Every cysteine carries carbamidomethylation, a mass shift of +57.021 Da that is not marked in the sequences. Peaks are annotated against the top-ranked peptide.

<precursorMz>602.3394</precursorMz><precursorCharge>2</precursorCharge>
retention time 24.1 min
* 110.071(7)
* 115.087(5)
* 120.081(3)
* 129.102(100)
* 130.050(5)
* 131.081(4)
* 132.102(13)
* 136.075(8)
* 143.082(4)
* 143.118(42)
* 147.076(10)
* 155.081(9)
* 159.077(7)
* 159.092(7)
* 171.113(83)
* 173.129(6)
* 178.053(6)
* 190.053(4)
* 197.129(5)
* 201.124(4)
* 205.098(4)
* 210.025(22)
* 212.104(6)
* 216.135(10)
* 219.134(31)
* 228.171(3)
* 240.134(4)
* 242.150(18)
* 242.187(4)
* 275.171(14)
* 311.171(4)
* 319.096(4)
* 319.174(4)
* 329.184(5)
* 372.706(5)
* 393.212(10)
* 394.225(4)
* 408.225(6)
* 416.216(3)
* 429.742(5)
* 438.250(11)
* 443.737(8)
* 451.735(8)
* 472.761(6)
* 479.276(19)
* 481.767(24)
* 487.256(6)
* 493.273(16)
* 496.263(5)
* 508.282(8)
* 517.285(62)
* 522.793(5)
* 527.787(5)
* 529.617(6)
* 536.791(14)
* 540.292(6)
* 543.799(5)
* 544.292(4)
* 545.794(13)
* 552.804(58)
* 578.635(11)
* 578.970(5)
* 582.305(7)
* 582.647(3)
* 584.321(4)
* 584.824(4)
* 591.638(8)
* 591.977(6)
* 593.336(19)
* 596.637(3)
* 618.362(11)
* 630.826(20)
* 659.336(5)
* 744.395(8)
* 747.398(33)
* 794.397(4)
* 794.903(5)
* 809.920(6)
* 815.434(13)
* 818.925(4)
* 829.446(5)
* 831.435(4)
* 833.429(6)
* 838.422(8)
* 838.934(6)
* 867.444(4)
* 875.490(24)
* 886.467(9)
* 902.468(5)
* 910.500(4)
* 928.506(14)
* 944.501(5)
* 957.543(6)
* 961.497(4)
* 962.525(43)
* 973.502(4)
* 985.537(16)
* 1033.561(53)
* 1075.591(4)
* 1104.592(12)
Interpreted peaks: 115.087 (int AA-CO), 131.081 (int AS-CO), 132.102 (y1), 143.082 (int AA), 143.118 (a2), 159.077 (int AS), 171.113 (b2), 201.124 (y2-H2O), 216.135 (int SK), 219.134 (y2), 242.150 (b3), 311.171 (b4-H2O), 329.184 (b4), 416.216 (int ASKE), 438.250 (y8++), 443.737 (b9++), 472.761 (y9-H2O++), 481.767 (y9++), 493.273 (b10++), 508.282 (y10-H2O++), 517.285 (y10++), 527.787 (b11-H2O++), 536.791 (b11++), 543.799 (y11-H2O++), 544.292 (y11-NH3++), 552.804 (y11++), 593.336 (precursor-H2O++), 618.362 (y6), 747.398 (y7), 829.446 (b8), 875.490 (y8), 886.467 (b9), 957.543 (a10), 962.525 (y9), 985.537 (b10), 1033.561 (y10), 1104.592 (y11)
Peptide call: VAASKERSGVSL
Chance of being right: 99%
Formula: C50H90N16O18 | Error: +1.9 ppm | Share of listed intensity explained: 57% | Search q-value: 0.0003 | Measured neutral mass: 1202.664 Da | Order not shown by the fragments: R7-S8

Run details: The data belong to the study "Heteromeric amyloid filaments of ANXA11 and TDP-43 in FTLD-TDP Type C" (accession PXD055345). The biological material was derived from Homo sapiens. Conditions of this sample: material: prefrontal cortex, sarkosyl-insoluble filament extract; clinical group: FTLD-TDP type C; extract: sarkosyl-insoluble, chymotrypsin digest; fraction: 2. Protease: chymotrypsin. Instrument used: Q Exactive Plus. Fragmentation used: HCD.